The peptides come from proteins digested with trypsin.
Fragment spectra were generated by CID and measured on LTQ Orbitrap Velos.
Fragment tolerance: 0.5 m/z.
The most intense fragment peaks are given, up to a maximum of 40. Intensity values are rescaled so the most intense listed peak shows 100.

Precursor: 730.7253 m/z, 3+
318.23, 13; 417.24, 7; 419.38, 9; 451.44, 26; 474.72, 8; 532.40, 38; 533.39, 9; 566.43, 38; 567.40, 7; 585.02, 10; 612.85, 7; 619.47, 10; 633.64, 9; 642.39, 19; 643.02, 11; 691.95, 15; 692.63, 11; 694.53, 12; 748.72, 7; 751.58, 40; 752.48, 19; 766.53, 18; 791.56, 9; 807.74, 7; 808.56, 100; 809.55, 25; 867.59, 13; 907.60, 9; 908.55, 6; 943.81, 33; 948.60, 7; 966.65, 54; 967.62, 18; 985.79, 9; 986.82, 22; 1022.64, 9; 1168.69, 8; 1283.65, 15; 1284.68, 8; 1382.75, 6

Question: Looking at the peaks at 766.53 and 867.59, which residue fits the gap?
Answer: Difference 101.06, in line with threonine (T) (residue mass 101.05).

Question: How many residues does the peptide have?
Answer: Number of residues: 14.

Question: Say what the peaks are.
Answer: 419.38 -> b1; 451.44 -> y1; 532.40 -> b2; 533.39 -> b2 iso1; 566.43 -> y2; 567.40 -> y2 iso1; 585.02 -> b7++; 612.85 -> y8++; 619.47 -> b3; 633.64 -> b8-H2O++; 642.39 -> b8++; 691.95 -> b9++; 694.53 -> y3; 751.58 -> y4; 752.48 -> y4 iso1; 766.53 -> b4; 791.56 -> y5-NH3; 808.56 -> y5; 809.55 -> y5 iso1; 867.59 -> b5; 907.60 -> y6; 908.55 -> y6 iso1; 948.60 -> b6-H2O; 966.65 -> b6; 967.62 -> b6 iso1; 1022.64 -> y7; 1168.69 -> b7; 1283.65 -> b8; 1284.68 -> b8 iso1; 1382.75 -> b9

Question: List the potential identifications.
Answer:
1. [iTRAQ8plex]-NISFTVW[Oxidation]DVGGQDK[iTRAQ8plex] - 90%

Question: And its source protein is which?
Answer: ADP-ribosylation factor 1 (Arf1, P84079, Rattus norvegicus), residues 60 to 73; the same sequence is also encoded elsewhere (other genes: 2).

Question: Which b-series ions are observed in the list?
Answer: b1, b2, b3, b4, b5, b6, b7, b8 and b9.

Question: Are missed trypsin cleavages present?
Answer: The peptide contains none.